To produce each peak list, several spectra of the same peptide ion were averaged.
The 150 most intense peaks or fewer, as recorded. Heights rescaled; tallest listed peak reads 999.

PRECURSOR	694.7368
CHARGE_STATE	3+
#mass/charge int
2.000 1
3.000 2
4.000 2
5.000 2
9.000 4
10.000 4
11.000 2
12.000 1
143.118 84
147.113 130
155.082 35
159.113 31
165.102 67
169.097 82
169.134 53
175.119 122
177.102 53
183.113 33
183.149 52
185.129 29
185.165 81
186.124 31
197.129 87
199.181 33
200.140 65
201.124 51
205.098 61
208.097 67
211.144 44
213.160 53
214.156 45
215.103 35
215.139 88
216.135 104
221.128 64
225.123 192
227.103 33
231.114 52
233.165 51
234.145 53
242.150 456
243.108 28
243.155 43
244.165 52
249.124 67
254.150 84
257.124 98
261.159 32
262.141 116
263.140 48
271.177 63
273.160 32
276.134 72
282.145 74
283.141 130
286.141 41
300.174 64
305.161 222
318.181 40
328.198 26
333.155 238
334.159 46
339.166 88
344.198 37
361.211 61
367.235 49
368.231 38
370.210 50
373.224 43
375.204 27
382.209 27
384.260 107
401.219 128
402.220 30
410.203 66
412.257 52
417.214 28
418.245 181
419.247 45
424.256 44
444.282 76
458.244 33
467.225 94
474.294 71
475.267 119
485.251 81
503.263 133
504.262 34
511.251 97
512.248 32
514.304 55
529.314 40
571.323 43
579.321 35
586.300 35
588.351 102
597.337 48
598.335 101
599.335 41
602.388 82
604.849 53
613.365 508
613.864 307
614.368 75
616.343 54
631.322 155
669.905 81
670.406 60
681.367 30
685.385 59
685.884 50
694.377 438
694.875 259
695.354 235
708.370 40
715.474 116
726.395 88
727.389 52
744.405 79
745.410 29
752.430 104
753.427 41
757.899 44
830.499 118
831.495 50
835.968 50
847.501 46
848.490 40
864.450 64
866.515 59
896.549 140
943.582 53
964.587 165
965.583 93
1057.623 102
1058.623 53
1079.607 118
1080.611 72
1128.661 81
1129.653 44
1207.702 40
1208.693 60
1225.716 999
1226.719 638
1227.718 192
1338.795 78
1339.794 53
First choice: IQGIGAGFIPANLDLKLVDK - confident
Chemical formula: C96H160N24O27
Theoretical neutral mass: 2081.1885 Da
Cleavages seen: 15 of 19
Source protein: Cysteine synthase A (cysK, P0ABK5)
Residues the ladder does not order: I1-Q2, G3-I4, G5-G7
Peak annotations: 1225.716 -> y11 | 1226.719 -> y11 M+1 | 613.365 -> y11++ | 242.150 -> b2 | 613.864 -> y11++ M+1 | 333.155 -> int(GAGF) | 1227.718 -> y11 M+2 | 225.123 -> b2-NH3 | 283.141 -> int(PAN) | 147.113 -> y1 | 830.499 -> y7 | 262.141 -> y2 | 715.474 -> y6 | 384.260 -> a4 | 1057.623 -> y9 | 511.251 -> int(PANLD) | 726.395 -> b8-H2O | 602.388 -> y5 | 169.097 -> int(PA) | 185.165 -> int(LV-CO) | 669.905 -> y12++ | 1128.661 -> y10 | 744.405 -> b8 | 1338.795 -> y12 | 614.368 -> y11++ M+2 | 282.145 -> b3-NH3 | 276.134 -> int(AGF) | 474.294 -> y4 | 271.177 -> a3 | 205.098 -> int(GF) | 361.211 -> y3 | 1208.693 -> y11-NH3 | 670.406 -> y12++ M+1 | 1058.623 -> y9 M+1 | 604.849 -> y11-NH3++ | 177.102 -> int(GF-CO) | 943.582 -> y8 | 213.160 -> int(LV) | 1339.794 -> y12 M+1 | 412.257 -> b4 | 183.149 -> int(IP-CO) | 727.389 -> b8-H2O M+1 | 233.165 -> int(FI-CO) | 831.495 -> y7 M+1 | 835.968 -> y16++ | 263.140 -> y2 M+1 | 597.337 -> b7 | 334.159 -> int(GAGF) M+1 | 214.156 -> a2 | 1129.653 -> y10 M+1 | 211.144 -> int(IP) | 243.155 -> b2 M+1 | 318.181 -> int(GFI) | 1207.702 -> y11-H2O | 529.314 -> y9++ | 215.103 -> int(VD) | 579.321 -> b7-H2O | 261.159 -> int(FI) | 512.248 -> int(PANLD) M+1 | 745.410 -> b8 M+1

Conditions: This sample is of Escherichia coli origin. Frag. method: HCD.